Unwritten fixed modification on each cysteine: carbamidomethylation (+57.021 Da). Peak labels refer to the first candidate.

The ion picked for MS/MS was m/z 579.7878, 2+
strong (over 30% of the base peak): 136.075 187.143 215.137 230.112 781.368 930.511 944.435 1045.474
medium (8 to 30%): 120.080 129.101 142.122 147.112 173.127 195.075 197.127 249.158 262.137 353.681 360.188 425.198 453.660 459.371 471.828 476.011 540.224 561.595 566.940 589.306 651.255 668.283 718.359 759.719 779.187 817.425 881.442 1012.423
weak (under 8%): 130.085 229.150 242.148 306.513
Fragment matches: y1 at 147.112, y2 at 262.137, y3 at 425.198, y4 at 540.224, y5 at 668.283, y6 at 781.368, y7 at 944.435, y8 at 1045.474, b2 at 215.137, y1-H2O at 129.101, y1-NH3 at 130.085, y5-NH3 at 651.255, b2-H2O at 197.127, b3-H2O at 360.188, a2 at 187.143, int. IQ at 242.148, imm(Y) at 136.075
First choice: ITYIQDYDK (almost certain, 99%)
PTMs: none; Calculated mass: 1157.5605 Da; Error: +0.5 ppm; Bond coverage: 8 of 8; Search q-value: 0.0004; From protein: Polyadenylate-binding protein (GSPATT00035038001, A0C441); Taxon: Paramecium tetraurelia; Order taken from the database: none

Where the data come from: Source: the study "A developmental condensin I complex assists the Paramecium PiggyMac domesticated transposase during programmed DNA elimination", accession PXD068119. The sample analysed here came from Paramecium tetraurelia. Proteolysis: trypsin. Mass spectrometer: timsTOF Pro 2.